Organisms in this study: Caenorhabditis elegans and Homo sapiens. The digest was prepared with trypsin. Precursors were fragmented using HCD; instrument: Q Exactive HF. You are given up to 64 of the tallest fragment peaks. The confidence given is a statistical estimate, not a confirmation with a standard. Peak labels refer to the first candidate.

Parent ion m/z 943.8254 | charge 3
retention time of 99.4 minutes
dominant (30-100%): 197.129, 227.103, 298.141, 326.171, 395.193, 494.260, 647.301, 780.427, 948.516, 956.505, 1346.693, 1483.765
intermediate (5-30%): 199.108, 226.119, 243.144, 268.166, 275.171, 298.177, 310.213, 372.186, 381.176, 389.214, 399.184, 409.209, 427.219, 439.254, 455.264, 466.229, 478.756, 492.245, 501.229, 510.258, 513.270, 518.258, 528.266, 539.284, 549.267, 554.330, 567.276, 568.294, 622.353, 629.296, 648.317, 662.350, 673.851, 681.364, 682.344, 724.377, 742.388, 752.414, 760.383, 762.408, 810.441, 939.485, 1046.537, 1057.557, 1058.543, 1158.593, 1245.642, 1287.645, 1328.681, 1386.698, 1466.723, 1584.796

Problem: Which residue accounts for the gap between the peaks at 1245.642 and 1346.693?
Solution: The spacing comes out at 101.051. That corresponds to threonine (T), residue mass 101.048.

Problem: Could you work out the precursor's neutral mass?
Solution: Applying (m/z − 1.00728) × 3 yields 2828.454 Da.

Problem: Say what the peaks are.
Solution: 275.171 y2 +KQ, 389.214 y3 +N, 518.258 y4 +E, 647.301 y5 +E, 760.383 y6 +I, 956.505 y8 +PV, 478.756 y8++, 1057.557 y9 +T, 1158.593 y10 +T, 1287.645 y11 +E, 1386.698 y12 +V, 1483.765 y13 +P, 742.388 y13++, 1584.796 y14 +T, 513.270 b5, 681.364 b7 +PA, 780.427 b8 +V, 948.516 b10 +PA, 1245.642 b13 +PEA, 1346.693 b14 +T, 673.851 b14++, 372.186 y3-NH3, 501.229 y4-NH3, 629.296 y5-H2O, 939.485 y8-NH3, 1466.723 y13-NH3, 762.408 b8-H2O, 1328.681 b14-H2O, 197.129 int(VP), 199.108 int(TP), 227.103 int(PE), 243.144 int(NK), 268.166 int(PAV), 298.141 int(EPA), 298.177 int(TPV), 310.213 int(PVI), 326.171 int(PVE), 395.193 int(PEPA), 427.219 int(TPVE), 439.254 int(PVIE), 466.229 int(PAPEA), 494.260 int(PEPAV), 528.266 int(PVETT), 567.276 int(PAPEAT), 568.294 int(PVIEE), 682.344 int(PVIEEN)

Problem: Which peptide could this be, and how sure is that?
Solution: SAKPEPAVPAPEATPVETTPVIEENKQ, 0.99